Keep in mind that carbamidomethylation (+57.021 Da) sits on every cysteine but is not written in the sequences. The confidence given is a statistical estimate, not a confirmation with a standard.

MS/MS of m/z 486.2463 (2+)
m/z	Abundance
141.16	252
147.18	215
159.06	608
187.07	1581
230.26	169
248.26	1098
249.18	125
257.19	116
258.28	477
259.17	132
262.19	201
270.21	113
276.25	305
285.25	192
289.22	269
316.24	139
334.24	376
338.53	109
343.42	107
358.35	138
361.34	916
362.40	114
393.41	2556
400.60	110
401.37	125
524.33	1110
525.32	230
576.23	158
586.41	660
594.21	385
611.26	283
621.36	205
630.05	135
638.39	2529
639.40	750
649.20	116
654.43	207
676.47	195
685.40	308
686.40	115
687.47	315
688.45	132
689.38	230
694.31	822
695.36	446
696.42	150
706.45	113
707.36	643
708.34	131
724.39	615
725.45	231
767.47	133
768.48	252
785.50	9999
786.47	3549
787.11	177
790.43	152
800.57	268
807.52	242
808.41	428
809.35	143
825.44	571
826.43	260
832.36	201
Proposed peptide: GEFNYLTK (99%)
Molecular formula: C45H66N10O14; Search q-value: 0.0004; Source protein: Small ribosomal subunit protein uS2 (rpsB, Q6MGY6); Observed mass: 970.478 Da; Residues the ladder does not order: G1-E2
Labelled peaks: y1+ = 147.18, y2+ = 248.26, y3+ = 361.34, y4+ = 524.33, y5+ = 638.39, y6+ = 785.50, y6++ = 393.41, b2+ = 187.07, b3+ = 334.24, b5+ = 611.26, b6+ = 724.39, b7+ = 825.44, y5-NH3+ = 621.36, y6-NH3+ = 768.48, b5-NH3+ = 594.21, b6-NH3+ = 707.36, b7-H2O+ = 807.52, b7-NH3+ = 808.41, a2+ = 159.06, y3+ M+1 = 362.40, y4+ M+1 = 525.32, y5+ M+1 = 639.40, b6-NH3+ M+1 = 708.34, b6+ M+1 = 725.45, y6+ M+1 = 786.47, b7-NH3+ M+1 = 809.35, b7+ M+1 = 826.43

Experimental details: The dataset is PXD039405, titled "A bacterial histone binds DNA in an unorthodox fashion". Recorded for this sample: organism: Bdellovibrio bacteriovorus; material: cells; extract: sucrose gradient top fraction (soluble cytosolic proteins); method: LTQ Orbitrap Velos, CID, 120 min stepped gradient. Proteins were digested with trypsin. The peptide ions were fragmented by CID. The fragment scans are low resolution (about ±0.5 m/z).